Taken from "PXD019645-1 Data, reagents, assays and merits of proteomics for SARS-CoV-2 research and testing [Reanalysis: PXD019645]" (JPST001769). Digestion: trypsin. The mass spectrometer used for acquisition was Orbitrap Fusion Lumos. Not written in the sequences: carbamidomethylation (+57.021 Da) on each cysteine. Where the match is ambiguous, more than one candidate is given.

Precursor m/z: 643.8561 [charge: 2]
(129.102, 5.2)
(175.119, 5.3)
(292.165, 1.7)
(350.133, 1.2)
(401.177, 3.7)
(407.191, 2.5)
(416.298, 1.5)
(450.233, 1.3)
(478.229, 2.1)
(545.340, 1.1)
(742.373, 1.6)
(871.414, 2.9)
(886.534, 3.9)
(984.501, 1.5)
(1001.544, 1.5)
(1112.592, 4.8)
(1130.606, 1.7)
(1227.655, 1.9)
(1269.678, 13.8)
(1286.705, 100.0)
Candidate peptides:
* REDLVEEIKR [0.99]
PTMs: none | Formula: C54H95N17O19 | Monoisotopic mass: 1285.6990 Da | Intensity explained: 80% | Backbone bonds with an ion: 6 of 9 | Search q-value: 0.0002
Fragment assignments: {"prec": 1286.705, "y1": 175.119, "b9": 1112.592, "y7": 886.534, "b3": 401.177, "b7": 871.414, "y9": 1130.606, "b6": 742.373, "b8": 984.501, "y3": 416.298, "y4": 545.340}